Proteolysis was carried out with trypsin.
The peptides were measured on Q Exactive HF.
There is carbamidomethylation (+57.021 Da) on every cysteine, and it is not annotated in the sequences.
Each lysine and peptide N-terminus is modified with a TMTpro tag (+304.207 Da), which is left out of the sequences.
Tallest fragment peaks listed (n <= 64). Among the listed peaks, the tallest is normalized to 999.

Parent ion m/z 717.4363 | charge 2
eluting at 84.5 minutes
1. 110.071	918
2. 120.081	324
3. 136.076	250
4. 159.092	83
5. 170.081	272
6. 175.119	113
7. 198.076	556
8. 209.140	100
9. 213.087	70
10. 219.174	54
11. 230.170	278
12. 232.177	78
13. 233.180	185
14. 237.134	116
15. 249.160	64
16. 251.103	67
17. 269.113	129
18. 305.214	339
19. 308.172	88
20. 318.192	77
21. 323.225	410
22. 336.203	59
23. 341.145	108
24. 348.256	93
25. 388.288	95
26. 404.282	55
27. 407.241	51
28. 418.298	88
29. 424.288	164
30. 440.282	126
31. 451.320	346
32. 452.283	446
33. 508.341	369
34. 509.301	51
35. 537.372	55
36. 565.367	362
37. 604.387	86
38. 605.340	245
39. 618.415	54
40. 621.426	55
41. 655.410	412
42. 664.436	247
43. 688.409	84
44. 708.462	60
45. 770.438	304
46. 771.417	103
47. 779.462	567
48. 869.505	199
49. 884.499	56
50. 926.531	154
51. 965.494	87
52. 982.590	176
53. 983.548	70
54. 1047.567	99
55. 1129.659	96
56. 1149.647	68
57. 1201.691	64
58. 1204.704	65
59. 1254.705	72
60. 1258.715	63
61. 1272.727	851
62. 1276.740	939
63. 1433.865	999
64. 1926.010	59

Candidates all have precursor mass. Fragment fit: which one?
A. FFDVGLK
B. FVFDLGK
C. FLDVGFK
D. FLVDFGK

The answer is D.

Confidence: 0.99
Assigned peaks: F immonium at 120.08, whole tag at 305.21, a1 at 424.29, y1 at 451.32, b1 at 452.28, y2 at 508.34, a2 at 537.37, b2 at 565.37, y3 at 655.41, b3 at 664.44, y4 at 770.44, b4 at 779.46, y5 at 869.51, b5 at 926.53, y6 at 982.59, b6 at 983.55, p at 1433.87